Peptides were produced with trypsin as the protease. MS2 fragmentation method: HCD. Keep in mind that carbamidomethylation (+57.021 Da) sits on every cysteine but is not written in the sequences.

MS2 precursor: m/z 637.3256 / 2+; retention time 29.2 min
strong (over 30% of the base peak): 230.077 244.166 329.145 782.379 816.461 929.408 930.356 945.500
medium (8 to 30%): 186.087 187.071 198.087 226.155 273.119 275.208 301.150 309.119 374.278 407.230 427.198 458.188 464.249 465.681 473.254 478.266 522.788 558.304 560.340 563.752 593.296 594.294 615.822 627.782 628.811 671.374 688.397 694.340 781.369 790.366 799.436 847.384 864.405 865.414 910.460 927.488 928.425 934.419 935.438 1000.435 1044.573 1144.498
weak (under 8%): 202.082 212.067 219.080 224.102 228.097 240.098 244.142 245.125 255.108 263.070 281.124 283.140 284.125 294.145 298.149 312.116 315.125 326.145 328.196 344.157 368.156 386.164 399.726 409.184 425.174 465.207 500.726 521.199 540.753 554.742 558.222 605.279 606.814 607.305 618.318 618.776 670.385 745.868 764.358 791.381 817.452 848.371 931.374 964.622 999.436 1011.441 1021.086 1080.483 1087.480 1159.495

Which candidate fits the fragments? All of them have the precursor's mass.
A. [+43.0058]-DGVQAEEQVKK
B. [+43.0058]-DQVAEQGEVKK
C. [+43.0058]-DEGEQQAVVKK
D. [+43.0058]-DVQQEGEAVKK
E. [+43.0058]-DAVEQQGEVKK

Option: E; peptide: [+43.0058]-DAVEQQGEVKK.

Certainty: 0.99
Marked peaks:
int. GE: 187.07
a2+: 202.08
b2-H2O+: 212.07
b2+: 230.08
y2+: 275.21
a3+: 301.15
b3+: 329.15
int. EQQ-H2O: 368.16
y3+: 374.28
int. EQQ: 386.16
y7-H2O++: 399.73
b4+: 458.19
y8-H2O++: 464.25
y8++: 473.25
y9++: 522.79
y10++: 558.30
y5+: 560.34
precursor-NH3++: 628.81
y6-H2O+: 670.39
y6-NH3+: 671.37
y6+: 688.40
y7-NH3+: 799.44
y7+: 816.46
y8-H2O+: 927.49
y8+: 945.50
b9+: 999.44
y9+: 1044.57
Another precursor seems to contribute: GAGSAM[+15.9949]STDAYPK [z=2] - b3+ 186.09, y2+ 244.17, b4+ 273.12, b5+ 344.16, y3+ 407.23, y4+ 478.27, y5+ 593.30, y6+ 694.34, y7+ 781.37